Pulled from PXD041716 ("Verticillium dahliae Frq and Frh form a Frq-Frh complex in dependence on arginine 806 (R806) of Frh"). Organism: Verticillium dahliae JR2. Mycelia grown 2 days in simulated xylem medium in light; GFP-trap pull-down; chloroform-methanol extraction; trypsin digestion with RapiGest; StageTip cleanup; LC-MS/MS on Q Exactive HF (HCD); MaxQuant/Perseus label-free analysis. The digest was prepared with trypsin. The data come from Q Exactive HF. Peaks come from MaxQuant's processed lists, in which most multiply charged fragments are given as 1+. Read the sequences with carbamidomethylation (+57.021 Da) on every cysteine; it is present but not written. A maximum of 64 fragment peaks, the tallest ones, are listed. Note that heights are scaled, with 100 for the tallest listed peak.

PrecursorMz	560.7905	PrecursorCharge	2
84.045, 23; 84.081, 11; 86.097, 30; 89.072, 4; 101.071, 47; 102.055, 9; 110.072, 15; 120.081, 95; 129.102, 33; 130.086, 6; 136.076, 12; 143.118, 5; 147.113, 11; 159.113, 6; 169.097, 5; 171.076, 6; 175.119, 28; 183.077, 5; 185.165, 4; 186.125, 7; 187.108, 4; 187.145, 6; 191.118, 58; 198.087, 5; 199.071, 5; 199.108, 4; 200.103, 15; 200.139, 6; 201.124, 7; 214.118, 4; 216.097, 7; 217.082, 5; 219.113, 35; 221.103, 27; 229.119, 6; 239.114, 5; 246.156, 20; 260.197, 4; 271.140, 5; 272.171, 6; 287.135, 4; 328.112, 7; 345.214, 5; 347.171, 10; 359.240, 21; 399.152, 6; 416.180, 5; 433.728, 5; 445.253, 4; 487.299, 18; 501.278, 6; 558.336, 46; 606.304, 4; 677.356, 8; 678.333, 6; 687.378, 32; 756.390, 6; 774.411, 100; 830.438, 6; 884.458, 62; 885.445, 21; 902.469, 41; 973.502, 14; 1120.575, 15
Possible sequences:
#1 FAQSEAQLAR	secure
Modified residues: none
Molecular formula: C48H77N15O16
Theoretical neutral mass: 1119.5673 Da
Share of listed intensity explained: 74%
Bond coverage: 9 of 9
Precursor neutral mass: 1119.566 Da
What each peak is: {"175.119": "y1", "246.156": "y2", "359.240": "y3", "487.299": "y4", "558.336": "y5", "687.378": "y6", "774.411": "y7", "902.469": "y8", "973.502": "y9", "219.113": "b2", "347.171": "b3", "884.458": "y8-H2O", "885.445": "y8-NH3", "191.118": "a2", "1120.575": "prec", "198.087": "internal QS-H2O", "199.071": "internal SE-H2O", "200.103": "internal AQ", "216.097": "internal QS", "217.082": "internal SE", "287.135": "internal AQS", "416.180": "internal AQSE", "84.045": "imm E-H2O", "86.097": "imm L/I", "101.071": "imm Q", "102.055": "imm E", "120.081": "imm F"}